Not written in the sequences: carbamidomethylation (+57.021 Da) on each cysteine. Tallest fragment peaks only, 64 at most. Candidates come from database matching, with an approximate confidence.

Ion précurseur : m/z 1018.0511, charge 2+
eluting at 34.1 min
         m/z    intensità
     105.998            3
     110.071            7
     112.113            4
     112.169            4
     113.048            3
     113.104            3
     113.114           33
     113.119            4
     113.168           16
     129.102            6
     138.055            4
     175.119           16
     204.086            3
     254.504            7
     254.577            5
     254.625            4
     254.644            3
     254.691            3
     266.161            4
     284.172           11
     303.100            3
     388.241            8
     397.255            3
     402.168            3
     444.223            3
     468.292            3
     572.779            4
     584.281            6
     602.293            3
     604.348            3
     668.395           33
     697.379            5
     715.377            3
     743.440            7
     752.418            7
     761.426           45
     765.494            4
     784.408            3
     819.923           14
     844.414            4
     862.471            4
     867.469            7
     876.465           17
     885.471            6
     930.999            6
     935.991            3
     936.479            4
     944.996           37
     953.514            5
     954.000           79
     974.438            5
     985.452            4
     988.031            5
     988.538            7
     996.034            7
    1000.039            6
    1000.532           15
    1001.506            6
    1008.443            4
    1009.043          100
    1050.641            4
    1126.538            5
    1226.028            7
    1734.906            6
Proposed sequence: STLPDADREREAILAIHK [0.99]
Modifications: none
Chemical formula: C87H147N27O29
Monoisotopic mass: 2034.0858 Da
Bond coverage: 9 of 17
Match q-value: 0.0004
Protein: Alpha-actinin-4 (ACTN4, O43707)
Location: 575-592
Species: Homo sapiens
Measured neutral mass: 2034.088 Da
Residues the ladder does not order: S1-L3, P4-D5, A6-D7, R8-E9, R10-E11, A12-L14
What each peak is:
- 284.172: y2
- 397.255: y3
- 468.292: y4
- 765.494: y7
- 1050.641: y9
- 668.395: y11++
- 761.426: y13++
- 867.469: y15++
- 985.452: b9
- 784.408: b14++
- 819.923: b15++
- 876.465: b16++
- 944.996: b17++
- 129.102: y1-H2O
- 266.161: y2-H2O
- 752.418: y13-H2O++
- 1734.906: b16-NH3
- 935.991: b17-H2O++
- 936.479: b17-NH3++
- 1009.043: p-H2O++
- 110.071: immonium H

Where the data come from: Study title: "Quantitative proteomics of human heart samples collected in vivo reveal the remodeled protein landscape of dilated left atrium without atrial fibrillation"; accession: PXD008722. This one is from Homo sapiens. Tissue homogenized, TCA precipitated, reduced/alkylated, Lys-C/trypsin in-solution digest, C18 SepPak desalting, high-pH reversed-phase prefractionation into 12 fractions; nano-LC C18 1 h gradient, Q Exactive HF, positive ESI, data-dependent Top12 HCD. Recorded for this sample: material: right atrium biopsy; clinical group: mitral valve regurgitation; fraction: 9. The peptides result from digestion with trypsin. MS2 fragmentation method: HCD.